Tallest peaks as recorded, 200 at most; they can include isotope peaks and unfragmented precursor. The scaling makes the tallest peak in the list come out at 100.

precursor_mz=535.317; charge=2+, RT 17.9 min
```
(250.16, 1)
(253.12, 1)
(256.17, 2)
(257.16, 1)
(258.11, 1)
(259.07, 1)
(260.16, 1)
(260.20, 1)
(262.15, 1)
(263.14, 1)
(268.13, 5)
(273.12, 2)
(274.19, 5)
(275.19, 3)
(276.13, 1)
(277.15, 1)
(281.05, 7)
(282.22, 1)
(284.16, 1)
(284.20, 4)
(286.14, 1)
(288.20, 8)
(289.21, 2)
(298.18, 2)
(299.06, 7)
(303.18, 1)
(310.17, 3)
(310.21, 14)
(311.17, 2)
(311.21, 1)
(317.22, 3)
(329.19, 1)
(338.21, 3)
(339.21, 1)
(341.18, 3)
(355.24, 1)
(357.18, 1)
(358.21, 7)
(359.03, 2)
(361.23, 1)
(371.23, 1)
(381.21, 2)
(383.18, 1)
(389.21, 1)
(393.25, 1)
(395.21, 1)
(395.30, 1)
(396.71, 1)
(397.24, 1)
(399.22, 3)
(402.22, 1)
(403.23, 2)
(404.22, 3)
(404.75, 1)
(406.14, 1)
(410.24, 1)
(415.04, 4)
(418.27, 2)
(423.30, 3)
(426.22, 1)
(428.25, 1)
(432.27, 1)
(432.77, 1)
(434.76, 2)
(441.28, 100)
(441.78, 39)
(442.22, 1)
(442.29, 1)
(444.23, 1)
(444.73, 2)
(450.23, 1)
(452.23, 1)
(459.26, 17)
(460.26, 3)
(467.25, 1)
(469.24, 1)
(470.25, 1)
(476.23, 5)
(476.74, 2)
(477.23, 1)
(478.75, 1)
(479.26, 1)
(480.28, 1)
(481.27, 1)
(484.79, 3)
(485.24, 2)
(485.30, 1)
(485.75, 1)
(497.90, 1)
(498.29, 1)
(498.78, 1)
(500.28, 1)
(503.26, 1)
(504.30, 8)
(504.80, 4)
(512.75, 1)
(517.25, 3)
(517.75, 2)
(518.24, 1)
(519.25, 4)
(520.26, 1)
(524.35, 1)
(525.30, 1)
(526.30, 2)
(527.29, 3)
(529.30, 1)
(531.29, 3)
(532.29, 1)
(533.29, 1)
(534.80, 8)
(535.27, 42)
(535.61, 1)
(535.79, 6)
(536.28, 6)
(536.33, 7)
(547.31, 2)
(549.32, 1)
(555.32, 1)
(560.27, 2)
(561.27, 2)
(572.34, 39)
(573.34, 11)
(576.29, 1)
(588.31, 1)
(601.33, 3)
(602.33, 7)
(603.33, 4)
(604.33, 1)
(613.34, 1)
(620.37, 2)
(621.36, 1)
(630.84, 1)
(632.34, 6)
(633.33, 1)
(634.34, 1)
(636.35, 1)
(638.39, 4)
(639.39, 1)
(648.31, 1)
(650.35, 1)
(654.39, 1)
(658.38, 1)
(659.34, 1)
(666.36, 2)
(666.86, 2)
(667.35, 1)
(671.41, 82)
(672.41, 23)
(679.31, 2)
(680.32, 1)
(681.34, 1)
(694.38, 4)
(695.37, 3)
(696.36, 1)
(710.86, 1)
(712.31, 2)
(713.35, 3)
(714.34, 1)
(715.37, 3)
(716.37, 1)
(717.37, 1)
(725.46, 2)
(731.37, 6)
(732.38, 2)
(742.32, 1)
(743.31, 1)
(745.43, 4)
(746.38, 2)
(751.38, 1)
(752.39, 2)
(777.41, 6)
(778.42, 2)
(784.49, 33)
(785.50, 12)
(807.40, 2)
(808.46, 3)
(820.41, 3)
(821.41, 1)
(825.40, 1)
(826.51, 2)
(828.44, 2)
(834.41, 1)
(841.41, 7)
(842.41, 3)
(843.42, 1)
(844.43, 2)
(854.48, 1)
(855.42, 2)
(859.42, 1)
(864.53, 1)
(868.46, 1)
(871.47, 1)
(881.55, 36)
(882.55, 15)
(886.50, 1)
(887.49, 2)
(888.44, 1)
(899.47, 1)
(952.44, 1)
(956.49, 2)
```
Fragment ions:
y3 358.21
y4 459.26
y5 572.34
y6 671.41
y7 784.49
y8 881.55
y8++ 441.28
y9++ 484.79
b3 286.14
b4 399.22
b5 498.29
y3-NH3 341.18
y5-NH3 555.32
y6-NH3 654.39
y8-H2O++ 432.27
b3-H2O 268.13
b4-H2O 381.21
b5-H2O 480.28
b8-H2O 808.46
a4 371.23
internal SPL 298.18
internal PLV 310.21
internal SPLV 397.24
internal PLVL 423.30
internal VLTN 428.25
internal PLVLT 524.35
internal PLV isotope 311.21
y8-H2O++ isotope 432.77
y8++ isotope 441.78
y4 isotope 460.26
y5 isotope 573.34
y6 isotope 672.41
y7 isotope 785.50
y8 isotope 882.55
Top candidate: TSPLVLTNPK
How sure: 0.99
Lower-ranked matches: -
Share of listed intensity explained: 55%
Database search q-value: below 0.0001
Organism: Myxococcus xanthus
Observed mass: 1068.619 Da
Likely interfering peptide: EQKC(+57.02)DVVLIDTAGR, charge 3, m/z 535.28; its peaks: b2 258.11, y3 303.18, y4 404.22, y5 519.25, y6 632.34, y7 745.43

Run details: The biological source of the sample is Myxococcus xanthus. Sample details: material: cells; treatment: biotin 100 µM and cephalexin 35 µg/ml; time: 4 h; medium: 1% CTT liquid medium; extract: streptavidin enrichment of biotinylated proteins, on-bead tryptic digest. The peptides come from proteins digested with trypsin. Data were collected with HCD fragmentation on Orbitrap Exploris 480.